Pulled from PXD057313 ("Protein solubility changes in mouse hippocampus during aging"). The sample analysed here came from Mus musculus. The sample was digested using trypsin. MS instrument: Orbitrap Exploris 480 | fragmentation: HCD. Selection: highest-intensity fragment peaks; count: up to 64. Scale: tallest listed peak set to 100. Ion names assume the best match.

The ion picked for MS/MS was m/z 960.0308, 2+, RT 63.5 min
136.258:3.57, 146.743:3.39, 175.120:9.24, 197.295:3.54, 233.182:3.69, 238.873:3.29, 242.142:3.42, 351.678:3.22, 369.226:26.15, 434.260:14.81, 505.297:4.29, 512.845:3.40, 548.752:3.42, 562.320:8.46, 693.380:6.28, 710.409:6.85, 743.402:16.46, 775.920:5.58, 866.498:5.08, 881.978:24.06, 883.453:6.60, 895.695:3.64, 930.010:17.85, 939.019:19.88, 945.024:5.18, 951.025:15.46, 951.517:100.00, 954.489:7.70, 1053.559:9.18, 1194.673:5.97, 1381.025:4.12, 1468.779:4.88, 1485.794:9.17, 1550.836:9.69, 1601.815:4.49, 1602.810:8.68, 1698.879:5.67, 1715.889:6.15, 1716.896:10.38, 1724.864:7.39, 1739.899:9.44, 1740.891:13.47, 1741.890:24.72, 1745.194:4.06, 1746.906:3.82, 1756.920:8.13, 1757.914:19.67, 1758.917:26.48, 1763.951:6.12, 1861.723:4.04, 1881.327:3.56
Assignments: 175.12 [y1 +R]; 369.23 [y3 +PP]; 710.41 [y6 +GQR]; 866.50 [y8 +GV]; 1194.67 [y12]; 1485.79 [y15 +AGY]; 743.40 [y15(2+)]; 434.26 [b1 +(+304.21)-E]; 505.30 [b2 +A]; 562.32 [b3 +G]; 883.45 [b6 +YSA]; 954.49 [b7 +A]; 1053.56 [b8 +V]; 1550.84 [b13]; 775.92 [b13(2+)]; 693.38 [y6-NH3]; 1468.78 [y15-NH3]; 951.03 [prec-H2O(2+)]; 951.52 [prec-NH3(2+)]
Ranked matches: {"(+304.21)-EAGYSAAVGVGQRPPR": "very strong, 99%"}
Modifications: a TMTpro tag on the N-terminus; Theoretical neutral mass: 1918.0345 Da; Explained intensity: 50%; Cleavages seen: 10 of 15; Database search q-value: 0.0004; Protein's organism: Mus musculus